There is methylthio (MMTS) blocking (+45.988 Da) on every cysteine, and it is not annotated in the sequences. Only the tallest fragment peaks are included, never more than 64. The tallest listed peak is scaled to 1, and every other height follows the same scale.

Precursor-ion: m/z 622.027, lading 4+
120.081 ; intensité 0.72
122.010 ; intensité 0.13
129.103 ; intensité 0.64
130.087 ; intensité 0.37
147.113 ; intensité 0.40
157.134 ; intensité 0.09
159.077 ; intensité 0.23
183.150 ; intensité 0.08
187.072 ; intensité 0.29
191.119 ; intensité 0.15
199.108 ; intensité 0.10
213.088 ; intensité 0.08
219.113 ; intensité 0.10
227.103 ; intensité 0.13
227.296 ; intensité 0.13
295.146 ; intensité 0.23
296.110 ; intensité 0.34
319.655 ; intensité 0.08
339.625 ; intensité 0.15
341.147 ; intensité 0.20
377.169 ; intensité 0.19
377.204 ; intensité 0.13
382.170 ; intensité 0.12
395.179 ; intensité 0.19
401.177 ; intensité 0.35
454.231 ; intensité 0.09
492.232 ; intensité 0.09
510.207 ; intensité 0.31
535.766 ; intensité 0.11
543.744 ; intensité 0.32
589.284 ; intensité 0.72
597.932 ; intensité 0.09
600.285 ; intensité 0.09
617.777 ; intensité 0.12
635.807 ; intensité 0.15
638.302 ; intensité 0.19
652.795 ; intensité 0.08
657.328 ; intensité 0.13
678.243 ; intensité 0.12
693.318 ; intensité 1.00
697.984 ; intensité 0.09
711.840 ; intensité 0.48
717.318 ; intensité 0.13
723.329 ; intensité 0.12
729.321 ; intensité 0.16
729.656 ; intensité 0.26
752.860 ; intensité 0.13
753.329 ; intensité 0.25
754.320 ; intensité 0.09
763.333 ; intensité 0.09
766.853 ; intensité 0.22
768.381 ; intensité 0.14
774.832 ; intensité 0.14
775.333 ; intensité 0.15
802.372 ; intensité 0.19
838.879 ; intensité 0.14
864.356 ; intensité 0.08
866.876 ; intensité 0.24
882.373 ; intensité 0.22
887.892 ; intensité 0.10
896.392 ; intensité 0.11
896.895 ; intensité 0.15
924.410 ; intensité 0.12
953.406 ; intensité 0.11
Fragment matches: 120.081 F immonium; 129.103 y1-H2O; 130.087 y1-NH3; 147.113 y1; 159.077 a2; 187.072 b2; 296.110 y2; 319.655 y5^2; 377.169 y6^2; 395.179 y3; 510.207 y4; 617.777 parent-NH3^4; 638.302 y5; 678.243 b6; 729.321 y19^3; 729.656 y19^3 13C; 753.329 y6; 864.356 y7-H2O; 882.373 y7; 953.406 y8
Candidates: {"DAIPENLPPLTADFAEDKDVCK, carrying a calcium ion in place of two protons (+37.947 Da) at an undetermined site": 0.90}
Source protein: Albumin (ALB, P02769) | Location: 319-340 | Protein's organism: Bos taurus | Observed mass: 2484.079 Da

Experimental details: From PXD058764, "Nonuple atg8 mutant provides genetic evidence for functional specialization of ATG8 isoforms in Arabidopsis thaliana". The sample originates from Arabidopsis thaliana. Conditions of this sample: strain: Col-0; material: seedlings, 7-day-old; extract: streptavidin pull-down of biotinylated proteins, on-bead trypsin digest. Protein cleavage by trypsin. The measurements used Orbitrap Exploris 480 as the mass spectrometer and HCD for fragmentation.